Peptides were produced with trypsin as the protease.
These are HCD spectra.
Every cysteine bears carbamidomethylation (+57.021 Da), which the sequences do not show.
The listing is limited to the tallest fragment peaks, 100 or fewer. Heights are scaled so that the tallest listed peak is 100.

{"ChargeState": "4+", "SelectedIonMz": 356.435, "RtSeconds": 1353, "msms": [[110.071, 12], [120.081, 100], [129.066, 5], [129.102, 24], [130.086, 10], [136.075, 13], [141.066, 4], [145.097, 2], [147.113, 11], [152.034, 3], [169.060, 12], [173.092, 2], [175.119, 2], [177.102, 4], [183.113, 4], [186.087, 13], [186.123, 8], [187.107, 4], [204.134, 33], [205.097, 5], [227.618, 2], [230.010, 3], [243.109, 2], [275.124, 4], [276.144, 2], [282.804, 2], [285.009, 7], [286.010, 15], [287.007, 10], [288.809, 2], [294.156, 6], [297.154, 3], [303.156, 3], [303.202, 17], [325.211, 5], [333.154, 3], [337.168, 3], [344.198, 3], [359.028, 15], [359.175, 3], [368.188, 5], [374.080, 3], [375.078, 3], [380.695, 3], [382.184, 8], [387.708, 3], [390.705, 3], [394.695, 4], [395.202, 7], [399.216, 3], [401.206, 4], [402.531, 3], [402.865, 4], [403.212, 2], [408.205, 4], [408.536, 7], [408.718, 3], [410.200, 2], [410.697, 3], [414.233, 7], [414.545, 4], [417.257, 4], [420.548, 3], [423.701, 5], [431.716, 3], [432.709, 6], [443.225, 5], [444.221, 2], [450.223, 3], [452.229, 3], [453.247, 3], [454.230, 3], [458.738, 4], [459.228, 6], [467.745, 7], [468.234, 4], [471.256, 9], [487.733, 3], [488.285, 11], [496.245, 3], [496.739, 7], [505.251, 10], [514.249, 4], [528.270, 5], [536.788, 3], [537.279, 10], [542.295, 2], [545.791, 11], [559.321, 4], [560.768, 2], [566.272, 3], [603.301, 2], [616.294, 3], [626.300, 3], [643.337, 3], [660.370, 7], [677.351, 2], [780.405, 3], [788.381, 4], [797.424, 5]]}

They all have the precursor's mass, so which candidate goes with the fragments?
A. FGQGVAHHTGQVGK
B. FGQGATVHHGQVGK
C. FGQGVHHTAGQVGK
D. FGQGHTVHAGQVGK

(C)
b and y ions with a match: 11 for A, 10 for B, 18 for C and 13 for D.

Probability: 0.99
Peak assignments: {"immonium H": 110.07, "immonium F": 120.08, "internal AG": 129.07, "y_1-H2O": 129.10, "y_1-NH3": 130.09, "internal TA-CO": 145.10, "y_1": 147.11, "internal TA": 173.09, "a_2": 177.10, "internal GQ": 186.09, "y_2-H2O": 186.12, "y_2-NH3": 187.11, "y_2": 204.13, "b_2": 205.10, "internal GQG": 243.11, "internal HH": 275.12, "b_8+++": 288.81, "internal GVH": 294.16, "y_3": 303.20, "b_3": 333.15, "b_7++": 382.18, "y_8-NH3++": 390.71, "y_8++": 399.22, "y_4-NH3": 414.23, "b_8-H2O++": 423.70, "b_8++": 432.71, "y_9-H2O++": 458.74, "b_9-H2O++": 459.23, "y_9++": 467.75, "y_5-NH3": 471.26, "b_10-H2O++": 487.73, "y_5": 488.29, "b_10++": 496.74, "y_11-H2O++": 536.79, "y_11-NH3++": 537.28, "y_6-NH3": 542.30, "y_11++": 545.79, "y_6": 559.32, "b_11++": 560.77, "b_6": 626.30, "y_7-NH3": 643.34, "y_7": 660.37, "y_8-NH3": 780.41, "y_8": 797.42}